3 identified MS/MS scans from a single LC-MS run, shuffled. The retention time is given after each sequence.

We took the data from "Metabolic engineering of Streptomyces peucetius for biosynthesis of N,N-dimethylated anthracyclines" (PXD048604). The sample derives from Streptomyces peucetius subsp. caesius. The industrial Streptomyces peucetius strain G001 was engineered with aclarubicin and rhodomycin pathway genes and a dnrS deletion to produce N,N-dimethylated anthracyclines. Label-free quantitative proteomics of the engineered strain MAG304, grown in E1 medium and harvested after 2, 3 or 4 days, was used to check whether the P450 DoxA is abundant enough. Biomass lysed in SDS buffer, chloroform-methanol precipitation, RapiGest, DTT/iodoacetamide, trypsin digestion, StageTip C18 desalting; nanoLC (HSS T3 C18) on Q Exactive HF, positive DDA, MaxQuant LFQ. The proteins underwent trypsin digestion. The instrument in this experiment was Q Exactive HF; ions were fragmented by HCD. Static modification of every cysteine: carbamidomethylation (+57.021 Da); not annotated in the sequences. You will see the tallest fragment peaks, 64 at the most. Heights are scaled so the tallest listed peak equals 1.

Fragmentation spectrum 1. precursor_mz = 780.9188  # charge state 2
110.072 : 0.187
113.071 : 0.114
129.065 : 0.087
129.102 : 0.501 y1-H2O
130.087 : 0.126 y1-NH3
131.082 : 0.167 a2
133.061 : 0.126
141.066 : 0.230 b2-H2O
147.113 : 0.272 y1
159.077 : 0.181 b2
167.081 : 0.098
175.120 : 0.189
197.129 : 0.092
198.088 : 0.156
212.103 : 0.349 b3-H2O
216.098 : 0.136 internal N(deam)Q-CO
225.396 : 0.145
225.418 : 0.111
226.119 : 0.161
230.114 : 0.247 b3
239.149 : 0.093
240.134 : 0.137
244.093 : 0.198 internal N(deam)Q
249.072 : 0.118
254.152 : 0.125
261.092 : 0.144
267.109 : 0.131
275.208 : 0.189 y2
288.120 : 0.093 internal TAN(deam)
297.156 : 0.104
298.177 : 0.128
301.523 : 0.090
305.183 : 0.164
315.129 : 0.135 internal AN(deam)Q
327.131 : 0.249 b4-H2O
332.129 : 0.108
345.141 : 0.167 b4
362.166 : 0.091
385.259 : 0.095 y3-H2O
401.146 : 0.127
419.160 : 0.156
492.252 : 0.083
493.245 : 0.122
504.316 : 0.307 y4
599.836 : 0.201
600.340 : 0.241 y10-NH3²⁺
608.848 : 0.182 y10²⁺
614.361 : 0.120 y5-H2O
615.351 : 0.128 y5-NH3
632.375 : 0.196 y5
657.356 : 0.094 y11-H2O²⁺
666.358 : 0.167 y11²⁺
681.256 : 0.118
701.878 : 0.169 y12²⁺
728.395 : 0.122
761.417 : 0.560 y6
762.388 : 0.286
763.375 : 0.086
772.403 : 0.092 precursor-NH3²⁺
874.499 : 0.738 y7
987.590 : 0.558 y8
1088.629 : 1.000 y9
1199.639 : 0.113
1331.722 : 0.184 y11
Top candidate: GTAN(deam)QTLLEQTQKK
Confidence: high
RT (min): 26.1

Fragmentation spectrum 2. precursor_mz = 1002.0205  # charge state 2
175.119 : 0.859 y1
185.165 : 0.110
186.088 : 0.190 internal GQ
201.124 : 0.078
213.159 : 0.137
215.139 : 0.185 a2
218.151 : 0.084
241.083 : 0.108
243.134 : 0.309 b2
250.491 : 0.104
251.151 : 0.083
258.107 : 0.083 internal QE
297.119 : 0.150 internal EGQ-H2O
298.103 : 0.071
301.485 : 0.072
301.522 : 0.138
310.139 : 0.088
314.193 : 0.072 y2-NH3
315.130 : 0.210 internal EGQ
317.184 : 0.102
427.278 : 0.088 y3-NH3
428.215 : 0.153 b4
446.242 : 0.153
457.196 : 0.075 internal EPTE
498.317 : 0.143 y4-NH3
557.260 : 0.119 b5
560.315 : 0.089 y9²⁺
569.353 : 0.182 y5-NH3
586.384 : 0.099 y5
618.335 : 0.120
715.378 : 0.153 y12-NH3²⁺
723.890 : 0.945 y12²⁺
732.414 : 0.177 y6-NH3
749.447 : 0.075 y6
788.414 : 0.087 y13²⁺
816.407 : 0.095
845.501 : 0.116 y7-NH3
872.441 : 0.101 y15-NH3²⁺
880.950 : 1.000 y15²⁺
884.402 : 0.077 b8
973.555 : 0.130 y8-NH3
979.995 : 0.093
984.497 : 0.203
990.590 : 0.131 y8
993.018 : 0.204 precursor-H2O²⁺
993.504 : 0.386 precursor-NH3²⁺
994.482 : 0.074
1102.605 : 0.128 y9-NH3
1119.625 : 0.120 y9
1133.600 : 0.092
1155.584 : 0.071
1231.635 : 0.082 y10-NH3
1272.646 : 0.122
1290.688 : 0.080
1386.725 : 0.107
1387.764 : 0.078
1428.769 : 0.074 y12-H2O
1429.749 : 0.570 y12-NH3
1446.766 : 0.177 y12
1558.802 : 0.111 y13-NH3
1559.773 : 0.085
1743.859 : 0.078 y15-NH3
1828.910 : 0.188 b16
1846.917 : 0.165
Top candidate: LEGQEPTEEQLYAAIRR
Confidence: high
RT (min): 44.0

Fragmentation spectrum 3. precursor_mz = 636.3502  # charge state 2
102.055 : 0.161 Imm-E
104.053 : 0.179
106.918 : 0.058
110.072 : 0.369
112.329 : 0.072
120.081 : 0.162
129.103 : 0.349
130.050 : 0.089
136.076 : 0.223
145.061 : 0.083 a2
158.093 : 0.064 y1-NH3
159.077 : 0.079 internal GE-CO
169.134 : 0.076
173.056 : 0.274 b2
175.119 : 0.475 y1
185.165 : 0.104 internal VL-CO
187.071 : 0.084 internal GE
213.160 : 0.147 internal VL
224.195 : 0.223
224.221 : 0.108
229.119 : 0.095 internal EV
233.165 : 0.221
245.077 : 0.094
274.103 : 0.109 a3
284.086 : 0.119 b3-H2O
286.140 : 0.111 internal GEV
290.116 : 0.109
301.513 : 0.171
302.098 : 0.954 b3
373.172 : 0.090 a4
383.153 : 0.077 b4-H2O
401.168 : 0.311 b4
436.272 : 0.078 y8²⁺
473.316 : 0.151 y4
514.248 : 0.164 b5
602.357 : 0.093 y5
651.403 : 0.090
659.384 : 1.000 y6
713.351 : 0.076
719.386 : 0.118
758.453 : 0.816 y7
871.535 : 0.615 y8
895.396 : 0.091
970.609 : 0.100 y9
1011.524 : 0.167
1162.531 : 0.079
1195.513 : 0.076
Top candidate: N(deam)GEVLVGEVAKR
Confidence: high
RT (min): 32.3